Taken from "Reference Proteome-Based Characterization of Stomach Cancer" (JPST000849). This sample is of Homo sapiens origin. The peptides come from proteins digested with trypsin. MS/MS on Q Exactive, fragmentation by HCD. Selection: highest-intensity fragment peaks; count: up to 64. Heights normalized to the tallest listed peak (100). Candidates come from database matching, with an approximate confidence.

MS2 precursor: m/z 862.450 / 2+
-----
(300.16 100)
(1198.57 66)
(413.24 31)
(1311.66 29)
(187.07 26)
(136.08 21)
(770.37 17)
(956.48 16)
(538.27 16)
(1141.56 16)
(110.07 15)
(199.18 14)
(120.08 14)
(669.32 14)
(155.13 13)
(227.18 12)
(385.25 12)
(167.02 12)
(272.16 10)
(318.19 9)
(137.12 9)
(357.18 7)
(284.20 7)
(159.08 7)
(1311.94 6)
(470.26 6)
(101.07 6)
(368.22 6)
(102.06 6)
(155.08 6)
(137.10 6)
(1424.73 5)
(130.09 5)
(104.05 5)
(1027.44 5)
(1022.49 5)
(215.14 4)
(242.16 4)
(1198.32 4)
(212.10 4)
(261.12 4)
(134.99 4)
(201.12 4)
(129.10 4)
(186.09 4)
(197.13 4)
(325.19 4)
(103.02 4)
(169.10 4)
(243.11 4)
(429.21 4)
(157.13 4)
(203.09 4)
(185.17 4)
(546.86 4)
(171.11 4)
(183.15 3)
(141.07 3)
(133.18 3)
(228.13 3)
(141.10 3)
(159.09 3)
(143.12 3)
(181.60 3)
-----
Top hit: GEILIGGQSVTMGYYK[Label:13C(6)15N(2)]
Assignment confidence: 99%
PTMs: a heavy SILAC label on K16
Elemental formula: C71[13C]6H122N16[15N]2O24S
Backbone bonds with an ion: 10 of 15
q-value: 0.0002
Taxon: Homo sapiens
Marked peaks:
| m/z | ion |
|---|---|
| 101.07 | immonium Q |
| 102.06 | immonium E |
| 104.05 | immonium M |
| 136.08 | immonium Y |
| 137.12 | y1-18 |
| 143.12 | int(IG-28) |
| 155.13 | y1 |
| 159.08 | a2 |
| 171.11 | int(IG) |
| 186.09 | int(GQ) |
| 187.07 | b2 |
| 199.18 | int(IL-28) |
| 201.12 | int(VT) |
| 227.18 | int(IL) |
| 228.13 | int(IGG) |
| 243.11 | int(GGQ) |
| 272.16 | a3 |
| 284.20 | int(LIG) |
| 300.16 | b3 |
| 318.19 | y2 |
| 385.25 | a4 |
| 413.24 | b4 |
| 538.27 | y4 |
| 669.32 | y5 |
| 770.37 | y6 |
| 1141.56 | y10 |
| 1198.57 | y11 |
| 1311.66 | y12 |
| 1424.73 | y13 |